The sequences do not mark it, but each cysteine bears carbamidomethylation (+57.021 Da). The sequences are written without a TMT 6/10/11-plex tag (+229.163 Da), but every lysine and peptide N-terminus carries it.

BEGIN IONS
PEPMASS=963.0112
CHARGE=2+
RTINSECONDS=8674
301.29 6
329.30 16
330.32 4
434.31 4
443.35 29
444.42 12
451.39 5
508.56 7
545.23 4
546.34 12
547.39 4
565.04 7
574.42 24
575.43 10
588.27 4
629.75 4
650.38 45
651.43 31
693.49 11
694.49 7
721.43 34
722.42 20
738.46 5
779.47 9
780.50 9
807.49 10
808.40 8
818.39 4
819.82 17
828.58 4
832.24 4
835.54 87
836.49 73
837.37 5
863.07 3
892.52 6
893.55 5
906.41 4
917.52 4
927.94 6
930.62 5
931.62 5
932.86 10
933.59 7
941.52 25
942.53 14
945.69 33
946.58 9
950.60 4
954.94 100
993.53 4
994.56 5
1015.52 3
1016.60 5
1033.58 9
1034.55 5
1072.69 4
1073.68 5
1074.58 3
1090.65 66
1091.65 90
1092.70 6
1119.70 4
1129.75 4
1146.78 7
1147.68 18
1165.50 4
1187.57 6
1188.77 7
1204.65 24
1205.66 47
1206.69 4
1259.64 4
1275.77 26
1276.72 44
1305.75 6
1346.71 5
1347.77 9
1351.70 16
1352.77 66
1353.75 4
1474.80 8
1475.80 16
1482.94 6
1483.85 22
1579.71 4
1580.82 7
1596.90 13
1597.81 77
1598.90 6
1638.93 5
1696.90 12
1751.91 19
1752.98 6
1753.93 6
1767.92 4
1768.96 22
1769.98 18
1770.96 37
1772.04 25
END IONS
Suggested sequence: VNMFNPTLEAQYIR - 0.99
Mods: only the fixed ones
Monoisotopic mass: 1924.0080 Da
Share of listed intensity explained: 41%
Backbone bonds with an ion: 11 of 13
From protein: Lactadherin (Mfge8, Q3TDU5)
Marked peaks:
954.94 → precursor-NH3++
835.54 → b5
1090.65 → y9
650.38 → y5
721.43 → b4
443.35 → b2
1275.77 → b9
574.42 → b3
1204.65 → y10
722.42 → b4 13C
1351.70 → y11
329.30 → b1
1596.90 → y13
444.42 → b2 13C
546.34 → a3
693.49 → a4
807.49 → a5
575.43 → b3 13C
1033.58 → b7
779.47 → y6
1474.80 → b11
1146.78 → b8
1187.57 → y10-NH3
1482.94 → y12
892.52 → y7
301.29 → a1
1034.55 → b7 13C
1016.60 → b7-NH3
1073.68 → y9-NH3
1346.71 → b10
451.39 → y3
1129.75 → b8-NH3
1072.69 → y9-H2O
818.39 → b5-NH3
434.31 → y3-NH3
993.53 → y8
1015.52 → b7-H2O
1074.58 → y9-NH3 13C

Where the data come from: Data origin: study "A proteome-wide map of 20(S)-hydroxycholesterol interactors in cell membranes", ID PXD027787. Biological source: Mus musculus. The sample: strain: NIH3T3; material: cell lysate; extract: biotinylated 20(S)-hydroxycholesterol probe pulldown; method: TMT6plex labelling, real-time search. Digestion was done with trypsin. The fragments were produced by CID. Fragment masses are of low resolution, good to about 0.5 m/z.